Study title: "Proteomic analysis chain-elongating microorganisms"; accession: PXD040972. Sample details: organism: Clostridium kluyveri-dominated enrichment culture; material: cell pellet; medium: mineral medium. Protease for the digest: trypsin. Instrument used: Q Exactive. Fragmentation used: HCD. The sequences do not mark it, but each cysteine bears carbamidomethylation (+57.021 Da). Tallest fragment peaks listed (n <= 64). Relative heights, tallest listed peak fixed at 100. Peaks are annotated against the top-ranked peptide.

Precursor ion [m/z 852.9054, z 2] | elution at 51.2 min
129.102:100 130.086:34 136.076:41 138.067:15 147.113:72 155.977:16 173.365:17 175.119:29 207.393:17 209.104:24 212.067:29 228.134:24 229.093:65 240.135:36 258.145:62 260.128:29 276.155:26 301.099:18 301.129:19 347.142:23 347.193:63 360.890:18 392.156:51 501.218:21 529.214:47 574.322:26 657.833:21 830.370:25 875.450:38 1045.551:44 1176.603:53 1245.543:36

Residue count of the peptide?
15 residues long.

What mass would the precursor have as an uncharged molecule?
It comes to 1703.796 Da, via (m/z − 1.00728) × 2.

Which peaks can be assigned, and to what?
y1 (147.113); y2 (276.155); y3 (347.193); y5 (574.322); y8 (875.450); y10 (1045.551); y11 (1176.603); b2 (229.093); b3 (392.156); b4 (529.214); b7 (830.370); b11 (1245.543); y1-H2O (129.102); y1-NH3 (130.086); y2-H2O (258.145); b2-NH3 (212.067); a4 (501.218); internal NI (228.134); internal YH (301.129); imm Y (136.076)

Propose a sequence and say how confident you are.
NNYHMGITAENIAEK (99%)